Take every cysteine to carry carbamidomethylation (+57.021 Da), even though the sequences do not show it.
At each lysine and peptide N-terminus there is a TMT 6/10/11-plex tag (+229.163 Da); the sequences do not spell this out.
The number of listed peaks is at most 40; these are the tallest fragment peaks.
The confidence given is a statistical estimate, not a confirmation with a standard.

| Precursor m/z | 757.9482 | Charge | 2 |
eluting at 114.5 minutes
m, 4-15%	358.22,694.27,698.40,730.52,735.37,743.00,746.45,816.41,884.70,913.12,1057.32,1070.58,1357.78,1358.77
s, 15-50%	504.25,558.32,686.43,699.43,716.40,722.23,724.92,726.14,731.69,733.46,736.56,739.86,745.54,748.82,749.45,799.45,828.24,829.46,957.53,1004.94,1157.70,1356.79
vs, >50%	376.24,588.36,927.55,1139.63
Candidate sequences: {"QSLQLQPDK": "near certain"}
Modifications: only the fixed ones
Molecular formula: C61[13C]8H117N15[15N]2O20
Precursor error: -3.4 ppm
Share of listed intensity explained: 58%
Measured neutral mass: 1513.882 Da
Cleavage: one end was not made by the enzyme
Residues the ladder does not order: P7-D8
Ions assigned: 358.22 b(1) | 376.24 y(1) | 558.32 b(3) | 588.36 y(3) | 686.43 b(4) | 698.40 y(4)-H2O | 699.43 y(4)-NH3 | 716.40 y(4) | 748.82 precursor-H2O++ | 799.45 b(5) | 829.46 y(5) | 927.55 b(6) | 957.53 y(6) | 1070.58 y(7) | 1139.63 b(8) | 1157.70 y(8)

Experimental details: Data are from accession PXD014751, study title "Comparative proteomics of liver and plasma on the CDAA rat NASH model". Sampled organism(s): Rattus norvegicus. Enzymatic digestion was performed using trypsin. The instrument in this experiment was Orbitrap Fusion Lumos; ions were fragmented by CID. Low-resolution MS/MS; allow 0.5 m/z on fragment masses.